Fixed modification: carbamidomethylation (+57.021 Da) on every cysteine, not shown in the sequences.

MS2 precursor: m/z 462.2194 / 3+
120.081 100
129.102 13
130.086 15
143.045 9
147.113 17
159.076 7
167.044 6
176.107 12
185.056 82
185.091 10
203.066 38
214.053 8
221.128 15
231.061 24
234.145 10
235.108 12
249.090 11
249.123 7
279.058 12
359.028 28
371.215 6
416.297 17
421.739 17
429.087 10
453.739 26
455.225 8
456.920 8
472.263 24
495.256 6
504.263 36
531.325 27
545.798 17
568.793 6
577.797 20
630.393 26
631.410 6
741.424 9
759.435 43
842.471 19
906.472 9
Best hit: DDFTM[Oxidation]EVDRLK, almost certain, 99%
Modifications: oxidation on M5 | Elemental formula: C58H93N15O22S | Theoretical neutral mass: 1383.6340 Da | Intensity explained: 71% | Bonds covered: 8 of 10 | Protein match: Inositol 1,4,5-trisphosphate-gated calcium channel ITPR2 (ITPR2, Q14571) | Position in protein: 2419-2429 | Species: Homo sapiens
Fragment matches: imm F at 120.081; y1-H2O at 129.102; y1-NH3 at 130.086; y1 at 147.113; a2 at 203.066; FT-CO internal at 221.128; b2 at 231.061; TM[Oxidation] internal at 249.090; FT internal at 249.123; y6-H2O^2 at 371.215; y3 at 416.297; y7-CH4SO^2 at 421.739; y7^2 at 453.739; y8-CH4SO^2 at 472.263; y8-H2O^2 at 495.256; y8^2 at 504.263; y4 at 531.325; y9-CH4SO^2 at 545.798; y9-H2O^2 at 568.793; y9^2 at 577.797; y5 at 630.393; y6-H2O at 741.424; y6 at 759.435; y7-CH4SO at 842.471; y7 at 906.472

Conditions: Biological source: Homo sapiens. Protease: trypsin. These are HCD spectra.